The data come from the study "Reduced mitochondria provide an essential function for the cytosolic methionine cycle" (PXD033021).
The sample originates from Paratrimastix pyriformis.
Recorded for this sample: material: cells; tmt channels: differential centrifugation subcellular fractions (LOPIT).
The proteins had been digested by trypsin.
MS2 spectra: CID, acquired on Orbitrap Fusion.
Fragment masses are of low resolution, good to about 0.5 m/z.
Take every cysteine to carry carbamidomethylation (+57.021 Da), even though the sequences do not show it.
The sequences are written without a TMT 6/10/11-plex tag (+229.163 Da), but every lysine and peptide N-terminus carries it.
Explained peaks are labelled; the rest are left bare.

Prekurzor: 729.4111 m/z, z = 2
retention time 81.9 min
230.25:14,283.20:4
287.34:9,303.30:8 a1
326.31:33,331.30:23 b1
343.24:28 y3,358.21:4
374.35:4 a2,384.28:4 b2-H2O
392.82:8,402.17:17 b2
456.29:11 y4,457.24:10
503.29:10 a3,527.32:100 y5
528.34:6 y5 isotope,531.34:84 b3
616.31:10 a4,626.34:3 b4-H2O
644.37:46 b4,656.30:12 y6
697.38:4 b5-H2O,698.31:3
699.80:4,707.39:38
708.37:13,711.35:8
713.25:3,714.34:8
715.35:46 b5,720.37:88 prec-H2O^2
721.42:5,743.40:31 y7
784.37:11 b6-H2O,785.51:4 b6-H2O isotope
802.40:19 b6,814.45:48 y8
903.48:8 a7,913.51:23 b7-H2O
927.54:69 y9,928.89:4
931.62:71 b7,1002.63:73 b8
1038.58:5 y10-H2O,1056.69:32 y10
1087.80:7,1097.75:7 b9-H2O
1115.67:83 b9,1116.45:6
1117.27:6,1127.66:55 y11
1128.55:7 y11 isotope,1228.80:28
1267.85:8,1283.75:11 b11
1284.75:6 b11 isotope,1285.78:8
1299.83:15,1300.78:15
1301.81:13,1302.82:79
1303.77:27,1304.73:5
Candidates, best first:
* TAELASEALPAR [0.99]
Mods: only the fixed ones; Theoretical neutral mass: 1456.8088 Da; Error: -0.8 ppm; Bonds covered: 10 of 11; Order not shown by the fragments: P10-A11